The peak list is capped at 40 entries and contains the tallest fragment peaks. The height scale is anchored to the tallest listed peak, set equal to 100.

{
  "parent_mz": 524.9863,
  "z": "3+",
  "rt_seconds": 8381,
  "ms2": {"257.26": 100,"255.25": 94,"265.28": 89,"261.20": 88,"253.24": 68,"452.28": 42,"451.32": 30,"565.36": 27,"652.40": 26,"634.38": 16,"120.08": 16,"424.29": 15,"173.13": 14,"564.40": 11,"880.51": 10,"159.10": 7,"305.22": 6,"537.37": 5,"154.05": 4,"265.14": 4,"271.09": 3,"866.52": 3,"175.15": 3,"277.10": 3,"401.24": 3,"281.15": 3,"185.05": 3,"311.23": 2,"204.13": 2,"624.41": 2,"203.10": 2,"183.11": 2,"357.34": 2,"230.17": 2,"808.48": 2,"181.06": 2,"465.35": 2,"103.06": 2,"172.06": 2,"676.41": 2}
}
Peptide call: (tmtpro)-FISLDELK(tmtpro) 0.99
PTMs: a TMTpro tag on the N-terminus and a TMTpro tag on K8 | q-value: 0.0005 | Order taken from the database: none
Identified fragments:
  451.32 y1
  564.40 y2
  808.48 y4
  452.28 b1
  565.36 b2
  652.40 b3
  880.51 b5
  634.38 b3-H2O
  424.29 a1
  537.37 a2
  624.41 a3
  120.08 immonium F

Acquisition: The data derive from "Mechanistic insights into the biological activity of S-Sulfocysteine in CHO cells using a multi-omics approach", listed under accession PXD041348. The specimen is from Cricetulus griseus. Sample conditions: run type: fraction series; strain: CHO-K1 GS; material: cells; extract: tryptic peptides, high pH reversed-phase fraction; fraction: fraction 3. The proteins had been digested by trypsin. MS instrument: timsTOF Pro.